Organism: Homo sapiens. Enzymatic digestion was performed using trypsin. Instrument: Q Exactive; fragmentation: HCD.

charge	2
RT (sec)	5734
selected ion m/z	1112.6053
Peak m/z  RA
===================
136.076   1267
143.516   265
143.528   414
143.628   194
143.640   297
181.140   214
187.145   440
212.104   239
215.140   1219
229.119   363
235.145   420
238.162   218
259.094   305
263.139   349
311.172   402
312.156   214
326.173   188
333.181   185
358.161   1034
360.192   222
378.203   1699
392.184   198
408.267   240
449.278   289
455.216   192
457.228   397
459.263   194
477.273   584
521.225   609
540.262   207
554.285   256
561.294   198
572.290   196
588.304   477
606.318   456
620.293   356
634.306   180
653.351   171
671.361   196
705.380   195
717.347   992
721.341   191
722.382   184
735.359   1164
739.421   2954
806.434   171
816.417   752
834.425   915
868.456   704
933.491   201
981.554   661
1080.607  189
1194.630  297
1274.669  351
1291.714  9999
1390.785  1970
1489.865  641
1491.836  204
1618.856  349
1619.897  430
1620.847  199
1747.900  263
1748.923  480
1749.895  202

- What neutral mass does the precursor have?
  (m/z − 1.00728) × 2 = 2223.196 Da.

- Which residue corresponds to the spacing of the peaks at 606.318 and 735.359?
  The residue matching the gap of 129.041 is glutamate (E), residue mass 129.043.

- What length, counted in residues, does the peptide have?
  20 residues long.

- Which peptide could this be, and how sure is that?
  * TLYVEEVVPNVIEPSFGLGR(+6.02) [almost certain]

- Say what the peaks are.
  y1 = 181.140; y2 = 238.162; y4 = 408.267; y7 = 739.421; y8 = 868.456; y9 = 981.554; y10 = 1080.607; y12 = 1291.714; y13 = 1390.785; y14 = 1489.865; b2 = 215.140; b3 = 378.203; b4 = 477.273; b5 = 606.318; b6 = 735.359; b7 = 834.425; b8 = 933.491; b3-H2O = 360.192; b4-H2O = 459.263; b5-H2O = 588.304; b6-H2O = 717.347; b7-H2O = 816.417; a2 = 187.145; a4 = 449.278; a7 = 806.434; internal-PN = 212.104; internal-VE = 229.119; internal-YV-CO = 235.145; internal-EE = 259.094; internal-YV = 263.139; internal-VPN = 311.172; internal-VEE = 358.161; internal-YVE = 392.184; internal-VEEV = 457.228; internal-YVEE = 521.225; imm Y = 136.076